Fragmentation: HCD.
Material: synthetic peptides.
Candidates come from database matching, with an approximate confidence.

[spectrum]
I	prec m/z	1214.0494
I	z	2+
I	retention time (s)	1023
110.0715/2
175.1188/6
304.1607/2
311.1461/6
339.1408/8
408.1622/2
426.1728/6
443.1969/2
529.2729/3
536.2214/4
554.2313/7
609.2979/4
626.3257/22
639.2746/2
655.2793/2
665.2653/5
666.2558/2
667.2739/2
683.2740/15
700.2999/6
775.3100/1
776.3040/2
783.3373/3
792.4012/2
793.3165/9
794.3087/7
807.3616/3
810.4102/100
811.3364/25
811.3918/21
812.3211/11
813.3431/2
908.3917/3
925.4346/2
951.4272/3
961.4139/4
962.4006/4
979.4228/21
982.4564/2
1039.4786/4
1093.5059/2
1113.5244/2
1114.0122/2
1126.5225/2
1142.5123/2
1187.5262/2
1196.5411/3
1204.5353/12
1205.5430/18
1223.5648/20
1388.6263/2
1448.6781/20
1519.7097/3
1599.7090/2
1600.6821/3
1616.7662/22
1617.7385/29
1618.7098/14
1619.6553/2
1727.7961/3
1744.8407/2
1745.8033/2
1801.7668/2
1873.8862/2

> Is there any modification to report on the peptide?
None.

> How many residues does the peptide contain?
A total of 24 residues.

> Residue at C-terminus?
Arginine (R).

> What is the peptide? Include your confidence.
GSGHSQEQPAPQPSGGDPSPPQER, firm, 99%

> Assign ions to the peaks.
H immonium at 110.07, y1+ at 175.12, y2+ at 304.16, a4+ at 311.15, b4+ at 339.14, b5-H2O+ at 408.16, b5+ at 426.17, y4+ at 529.27, b6-H2O+ at 536.22, b6+ at 554.23, y5-NH3+ at 609.30, y5+ at 626.33, a7+ at 655.28, b7-H2O+ at 665.27, b7+ at 683.27, a8+ at 783.34, y7-H2O+ at 792.40, b8-H2O+ at 793.32, b8-NH3+ at 794.31, y7+ at 810.41, b8+ at 811.34, b9+ at 908.39, y8+ at 925.43, a10+ at 951.43, b10-H2O+ at 961.41, b10-NH3+ at 962.40, b10+ at 979.42, y9+ at 982.46, y10+ at 1039.48, y11+ at 1126.52, b12+ at 1204.54, prec-NH3++ at 1205.54, y12+ at 1223.56, b14+ at 1388.63, y14+ at 1448.68, y15+ at 1519.71, y16+ at 1616.77, y17-NH3+ at 1727.80, b19+ at 1801.77

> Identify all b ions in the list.
b4, b5, b6, b7, b8, b9, b10, b12, b14 and b19.

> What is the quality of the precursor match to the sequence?
Theoretical m/z 1214.0496; mass error -0.2 ppm.